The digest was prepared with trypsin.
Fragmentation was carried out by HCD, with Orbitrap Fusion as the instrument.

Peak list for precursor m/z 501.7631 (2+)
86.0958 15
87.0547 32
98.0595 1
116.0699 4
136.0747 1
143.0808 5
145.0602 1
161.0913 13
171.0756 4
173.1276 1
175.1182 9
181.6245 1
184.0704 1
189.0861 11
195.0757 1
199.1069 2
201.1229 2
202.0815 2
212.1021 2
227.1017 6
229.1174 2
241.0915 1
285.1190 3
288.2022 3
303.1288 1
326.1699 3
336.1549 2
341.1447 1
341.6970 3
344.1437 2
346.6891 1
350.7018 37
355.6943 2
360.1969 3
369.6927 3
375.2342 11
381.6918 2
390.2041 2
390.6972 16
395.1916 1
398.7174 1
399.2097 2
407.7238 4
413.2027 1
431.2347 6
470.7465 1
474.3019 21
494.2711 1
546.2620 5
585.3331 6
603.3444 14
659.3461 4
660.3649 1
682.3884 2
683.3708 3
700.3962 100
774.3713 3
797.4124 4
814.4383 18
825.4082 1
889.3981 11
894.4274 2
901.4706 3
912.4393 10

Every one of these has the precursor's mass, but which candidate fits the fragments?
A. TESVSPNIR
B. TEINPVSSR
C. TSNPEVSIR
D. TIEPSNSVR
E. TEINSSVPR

C; TSNPEVSIR. b and y ions matched to peaks: 3 for A, 3 for B, 12 for C, 3 for D and 3 for E.

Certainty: 0.99
Peak assignments: 86.0958 (imm L/I), 87.0547 (imm N), 161.0913 (a2), 171.0756 (b2-H2O), 173.1276 (int SI-CO), 175.1182 (y1), 184.0704 (int SN-H2O), 189.0861 (b2), 199.1069 (int PE-CO), 201.1229 (int SI), 202.0815 (int SN), 212.1021 (int NP), 227.1017 (int PE), 229.1174 (int EV), 285.1190 (b3-H2O), 288.2022 (y2), 303.1288 (b3), 326.1699 (int PEV), 341.1447 (int NPE), 341.6970 (y6-H2O++), 350.7018 (y6++), 375.2342 (y3), 398.7174 (y7-H2O++), 399.2097 (y7-NH3++), 407.7238 (y7++), 413.2027 (int PEVS), 474.3019 (y4), 585.3331 (y5-H2O), 603.3444 (y5), 682.3884 (y6-H2O), 683.3708 (y6-NH3), 700.3962 (y6), 797.4124 (y7-NH3), 814.4383 (y7), 901.4706 (y8)